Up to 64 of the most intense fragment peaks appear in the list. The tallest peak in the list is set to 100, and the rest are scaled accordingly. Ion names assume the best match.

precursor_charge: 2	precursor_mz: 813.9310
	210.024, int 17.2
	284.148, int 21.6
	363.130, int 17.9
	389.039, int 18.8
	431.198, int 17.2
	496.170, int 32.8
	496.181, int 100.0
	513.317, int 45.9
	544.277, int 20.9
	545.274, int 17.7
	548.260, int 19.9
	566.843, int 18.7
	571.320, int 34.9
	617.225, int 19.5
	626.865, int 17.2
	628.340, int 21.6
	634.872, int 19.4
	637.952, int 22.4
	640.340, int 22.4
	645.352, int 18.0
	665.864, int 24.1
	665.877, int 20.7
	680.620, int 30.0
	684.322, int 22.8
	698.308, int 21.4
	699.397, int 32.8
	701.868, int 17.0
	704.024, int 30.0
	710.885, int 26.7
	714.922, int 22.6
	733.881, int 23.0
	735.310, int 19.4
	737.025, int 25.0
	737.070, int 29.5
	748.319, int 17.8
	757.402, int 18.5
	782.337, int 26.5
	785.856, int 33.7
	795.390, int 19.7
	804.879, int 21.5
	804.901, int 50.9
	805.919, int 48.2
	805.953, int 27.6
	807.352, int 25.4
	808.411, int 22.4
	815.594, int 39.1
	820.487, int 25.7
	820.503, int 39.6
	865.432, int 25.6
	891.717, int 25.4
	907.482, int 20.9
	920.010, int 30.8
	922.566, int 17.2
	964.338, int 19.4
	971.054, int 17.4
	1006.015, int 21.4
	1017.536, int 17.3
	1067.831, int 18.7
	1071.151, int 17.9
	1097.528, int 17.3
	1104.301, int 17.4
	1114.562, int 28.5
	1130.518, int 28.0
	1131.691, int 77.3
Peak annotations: y4 513.317, y7 820.503, y10 1131.691, y11++ 634.872, y12++ 699.397, b4 496.181, b7 807.352, b10 1114.562, b10-NH3 1097.528
Match: NDEHPITPPIPQIR 0.90
PTMs: none
Calculated monoisotopic mass: 1625.8526 Da
Mass error: -3.1 ppm
Backbone bonds with an ion: 5 of 13
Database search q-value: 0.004
Source protein: 2-aminoethylphosphonate--pyruvate transaminase (NEF87_002045, A0ABY6HQH5)
Measured neutral mass: 1625.847 Da
Stretches of unproven order: N1-D2, P5-T7, P8-I10, P11-R14

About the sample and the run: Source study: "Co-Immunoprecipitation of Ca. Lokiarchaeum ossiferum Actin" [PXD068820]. The sample under study is from Candidatus Lokiarchaeum ossiferum. The peptides come from proteins digested with trypsin. Data acquired on timsTOF HT.